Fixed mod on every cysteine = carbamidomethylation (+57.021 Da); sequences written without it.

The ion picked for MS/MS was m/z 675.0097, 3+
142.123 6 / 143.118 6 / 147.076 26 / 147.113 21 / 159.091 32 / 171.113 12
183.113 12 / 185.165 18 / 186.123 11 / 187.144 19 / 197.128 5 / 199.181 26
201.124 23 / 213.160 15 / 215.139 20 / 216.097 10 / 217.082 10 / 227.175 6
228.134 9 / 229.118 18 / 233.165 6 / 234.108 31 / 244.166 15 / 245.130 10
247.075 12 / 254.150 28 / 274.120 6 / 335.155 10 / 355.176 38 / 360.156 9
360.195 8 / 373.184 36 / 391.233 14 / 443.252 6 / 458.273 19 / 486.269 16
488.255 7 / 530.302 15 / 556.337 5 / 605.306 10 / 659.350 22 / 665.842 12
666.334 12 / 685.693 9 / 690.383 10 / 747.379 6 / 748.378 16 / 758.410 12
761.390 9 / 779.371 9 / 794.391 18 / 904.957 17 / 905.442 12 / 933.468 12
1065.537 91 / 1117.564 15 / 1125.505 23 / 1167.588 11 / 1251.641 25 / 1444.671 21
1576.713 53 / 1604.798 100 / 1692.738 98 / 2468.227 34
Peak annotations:
187.144,a2
197.128,b2-H2O
215.139,b2
244.166,a3
254.150,b3-H2O
360.156,internal-PFD
360.195,y3
530.302,y5
659.350,y6
747.379,b14^2
758.410,y7
794.391,y15-NH3^2
904.957,y17^2
1117.564,y11
1604.798,y15
Candidates, best first: {"LTGFPFDKGSSQVEAVNAR": "probable"}
Explained intensity: 25%; Species: Nematostella vectensis; Measured neutral mass: 2022.007 Da

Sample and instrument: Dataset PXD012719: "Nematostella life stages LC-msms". Species of origin: Nematostella vectensis. The digesting enzyme was trypsin. Run on Q Exactive. The software merged each recognised isotope cluster into one peak at charge 1.